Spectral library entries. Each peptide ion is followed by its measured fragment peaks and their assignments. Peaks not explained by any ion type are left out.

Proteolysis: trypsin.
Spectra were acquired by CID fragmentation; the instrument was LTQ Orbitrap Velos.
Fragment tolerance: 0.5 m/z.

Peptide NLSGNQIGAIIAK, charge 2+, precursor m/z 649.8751
	200.1(114) a2 or y2-18
	218.1(55) y2
	228.1(127) b2
	297.2(47) b3-18
	331.3(120) y3
	444.4(125) y4
	486.3(37) b5
	515.4(57) y5
	536.4(169) y11(2+)
	572.4(449) y6
	573.4(76) y6 13C
	593.0(127) y12(2+)
	596.4(33) b6-18
	614.4(93) b6
	615.5(33) b6 13C
	641.1(345) precursor-18(2+)
	685.5(258) y7
	686.5(49) y7 13C
	727.4(88) b7
	767.4(33) b8-17
	813.6(109) y8
	838.5(61) b9-17
	855.5(42) b9
	927.6(95) y9
	951.6(74) b10-17
	968.6(97) b10
	984.6(483) y10
	985.6(113) y10 13C
	1054.6(47) y11-17
	1064.6(53) b11-17
	1071.6(1000) y11
	1072.7(221) y11 13C
	1081.6(61) b11
	1082.7(33) b11 13C
	1135.6(38) b12-17
	1152.7(44) b12
Estimated confidence: confident, 99%

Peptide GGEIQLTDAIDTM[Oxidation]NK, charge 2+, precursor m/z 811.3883
	357.2(121) b4
	468.1(88) b5-17
	485.1(98) b5
	509.2(258) y4
	598.3(243) b6
	624.2(1000) y5
	625.3(223) y5 13C
	633.3(104) y11(2+)
	699.3(213) b7
	700.4(84) b7 13C
	737.3(401) y6
	738.3(122) y6 13C
	791.3(87) y7-17
	802.4(183) precursor-18(2+)
	867.4(164) b9-18
	885.3(301) b9
	886.4(102) b9 13C
	923.3(542) y8
	924.4(207) y8 13C
	980.4(242) b10-18
	981.5(128) b10-18 13C
	998.4(619) b10
	999.5(248) b10 13C
	1024.4(985) y9
	1025.4(338) y9 13C
	1113.4(185) b11
	1114.5(123) b11 13C
	1137.4(498) y10
	1138.5(271) y10 13C
	1265.5(307) y11
	1266.6(96) y11 13C
	1361.6(89) b13
Estimated confidence: confident, 99%

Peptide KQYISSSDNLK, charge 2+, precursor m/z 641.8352
	239.1(90) b2-18
	240.1(117) b2-17
	257.1(58) b2
	374.2(140) y3
	402.2(56) b3-18
	403.1(80) b3-17
	420.1(66) b3
	489.3(57) y4
	516.3(60) b4-17
	533.3(190) b4
	568.9(666) b10(2+) or y10-18(2+)
	576.2(91) y5
	592.3(43) a5
	620.3(48) b5
	632.6(377) precursor-18(2+)
	663.3(227) y6
	664.4(55) y6 13C
	733.3(44) y7-17
	750.3(786) y7
	751.3(208) y7 13C
	863.4(507) y8
	864.4(104) y8 13C
	909.4(208) b8
	910.5(79) b8 13C
	1009.4(42) y9-17
	1023.4(112) b9
	1024.4(52) b9 13C
	1026.4(1000) y9
	1027.5(465) y9 13C
	1119.5(70) b10-17
	1136.4(208) b10
	1137.5(344) y10-17
	1138.6(121) y10-17 13C
	1154.5(594) y10
	1155.5(312) y10 13C
Estimated confidence: confident, 99%

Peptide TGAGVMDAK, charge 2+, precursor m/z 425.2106
	147.1(80) y1
	159.1(124) b2
	218.2(82) y2
	230.1(71) b3
	386.2(131) b5
	416.3(1000) precursor-18(2+)
	464.2(275) y4
	563.4(134) y5
	620.3(369) y6
	632.2(130) b7
	691.3(304) y7
	748.4(88) y8
Estimated confidence: confident, 99%

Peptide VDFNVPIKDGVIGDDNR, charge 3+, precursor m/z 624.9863
	289.2(43) y2
	345.3(137) y6(2+)
	404.2(38) y3
	476.3(73) b4
	519.2(146) y4
	543.4(77) b10(2+)
	545.0(68) y10(2+)
	557.3(27) b5-18
	558.3(97) b5-17 or y5-18
	575.3(283) b5
	576.3(788) y5
	577.2(113) y5 13C
	649.7(1000) y12(2+) or b12(2+)
	689.3(387) y6
	690.4(111) y6 13C
	699.6(135) y13(2+)
	756.6(157) y14(2+)
	793.1(42) b15(2+)
	830.1(313) y15(2+)
	887.6(51) y16(2+)
	1085.5(61) b10
	1184.6(137) b11
	1185.6(73) b11 13C
Estimated confidence: confident, 99%

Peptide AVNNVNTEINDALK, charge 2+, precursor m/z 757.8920
	382.2(79) b4-17
	399.1(77) b4
	446.3(50) y4
	470.3(50) a5
	481.2(137) b5-17
	498.2(277) b5
	560.3(214) y5
	595.2(56) b6-17
	612.3(64) b6
	664.0(221) y12-18(2+)
	672.8(195) y12(2+)
	673.4(212) y6
	696.4(56) b7-17
	802.4(202) y7
	803.4(61) y7 13C
	885.5(60) y8-18
	903.4(273) y8
	904.4(77) y8 13C
	938.4(64) b9-17
	955.4(65) b9
	999.5(171) y9-18
	1017.5(1000) y9
	1018.5(280) y9 13C
	1116.5(141) y10
	1117.6(56) y10 13C
	1230.5(90) y11
Estimated confidence: confident, 99%